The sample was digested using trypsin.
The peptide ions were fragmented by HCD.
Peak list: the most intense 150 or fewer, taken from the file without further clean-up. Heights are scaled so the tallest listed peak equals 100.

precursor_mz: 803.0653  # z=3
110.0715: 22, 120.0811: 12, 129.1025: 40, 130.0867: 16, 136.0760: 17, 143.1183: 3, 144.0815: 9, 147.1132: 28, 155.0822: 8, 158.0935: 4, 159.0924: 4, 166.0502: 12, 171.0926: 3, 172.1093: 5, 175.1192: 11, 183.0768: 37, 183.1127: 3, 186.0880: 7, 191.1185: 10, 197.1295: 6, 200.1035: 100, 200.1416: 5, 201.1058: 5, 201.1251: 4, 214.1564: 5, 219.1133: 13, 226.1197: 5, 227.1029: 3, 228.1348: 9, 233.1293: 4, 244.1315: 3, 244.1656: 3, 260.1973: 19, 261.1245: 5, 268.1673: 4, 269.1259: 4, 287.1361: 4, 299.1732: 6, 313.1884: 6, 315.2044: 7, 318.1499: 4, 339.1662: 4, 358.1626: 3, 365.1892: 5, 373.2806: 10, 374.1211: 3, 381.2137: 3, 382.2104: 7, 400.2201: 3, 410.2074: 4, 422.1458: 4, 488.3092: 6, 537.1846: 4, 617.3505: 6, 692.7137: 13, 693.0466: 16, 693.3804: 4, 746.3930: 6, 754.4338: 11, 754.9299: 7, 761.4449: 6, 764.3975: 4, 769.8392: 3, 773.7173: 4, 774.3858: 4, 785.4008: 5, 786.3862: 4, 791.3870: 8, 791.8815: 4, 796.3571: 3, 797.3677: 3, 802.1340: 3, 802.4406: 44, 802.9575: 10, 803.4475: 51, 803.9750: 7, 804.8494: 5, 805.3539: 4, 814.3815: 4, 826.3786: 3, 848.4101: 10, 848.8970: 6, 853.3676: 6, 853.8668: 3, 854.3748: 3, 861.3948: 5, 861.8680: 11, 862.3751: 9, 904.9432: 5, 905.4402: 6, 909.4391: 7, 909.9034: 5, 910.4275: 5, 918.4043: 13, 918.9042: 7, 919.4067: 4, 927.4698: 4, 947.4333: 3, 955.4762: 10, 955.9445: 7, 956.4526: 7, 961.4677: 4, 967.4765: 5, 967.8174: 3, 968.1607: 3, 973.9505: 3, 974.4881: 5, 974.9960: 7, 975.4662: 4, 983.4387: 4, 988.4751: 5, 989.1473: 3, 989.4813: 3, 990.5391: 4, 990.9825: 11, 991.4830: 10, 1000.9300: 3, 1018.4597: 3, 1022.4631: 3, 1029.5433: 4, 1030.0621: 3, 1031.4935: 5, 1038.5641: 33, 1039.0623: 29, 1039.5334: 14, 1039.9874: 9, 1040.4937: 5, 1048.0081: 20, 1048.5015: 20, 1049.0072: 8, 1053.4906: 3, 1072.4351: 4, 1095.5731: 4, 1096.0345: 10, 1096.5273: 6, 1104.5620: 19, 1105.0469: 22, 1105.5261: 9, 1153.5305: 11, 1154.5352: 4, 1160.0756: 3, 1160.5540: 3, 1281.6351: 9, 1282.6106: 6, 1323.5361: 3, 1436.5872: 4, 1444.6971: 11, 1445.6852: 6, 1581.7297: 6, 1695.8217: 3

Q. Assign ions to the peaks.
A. imm. H (110.0715), y_1-H2O (129.1025), y_1-NH3 (130.0867), imm. Y (136.0760), y_1 (147.1132), int(NA-CO) (158.0935), a_2 (172.1093), b_2-NH3 (183.0768), int(NA) (186.0880), b_2 (200.1035), int(IN-CO) (200.1416), b_2 M+1 (201.1058), int(IN) (228.1348), int(KD) (244.1315), y_2 (260.1973), int(NAT-H2O) (269.1259), int(NAT) (287.1361), int(INA) (299.1732), b_3 (313.1884), int(EDI) (358.1626), y_6-NH3++ (365.1892), y_3 (373.2806), int(EED) (374.1211), int(INAT) (400.2201), b_4-NH3 (410.2074), y_4 (488.3092), int(DEYE) (537.1846), y_5 (617.3505), y_6 (746.3930), y_12++ (791.3870), y_12++ M+1 (791.8815), y_13++ (848.4101), y_14++ (904.9432), y_14++ M+1 (905.4402), y_15++ (955.4762), y_16++ (990.9825), y_16++ M+1 (991.4830), y_17++ (1048.0081), y_17++ M+1 (1048.5015), y_17++ M+2 (1049.0072), y_18-NH3++ (1096.0345), y_18-NH3++ M+1 (1096.5273), y_18++ (1104.5620), y_9 (1153.5305), y_9 M+1 (1154.5352), y_19-NH3++ (1160.0756), y_10 (1281.6351), y_11 (1444.6971), y_12 (1581.7297), y_13 (1695.8217)

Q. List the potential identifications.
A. AQINATLNHYKDEYEEDILK
Chance of being right: 99%

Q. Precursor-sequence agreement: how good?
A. Error in ppm: +1.6 (calculated m/z 803.0640).

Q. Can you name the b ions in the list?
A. b2 and b3.

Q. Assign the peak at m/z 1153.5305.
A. m/z 1153.5305 is assigned as y_9, that is, the last 9 residues (DEYEEDILK), charge 1+.

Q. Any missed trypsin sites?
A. The sequence shows 1: after K11.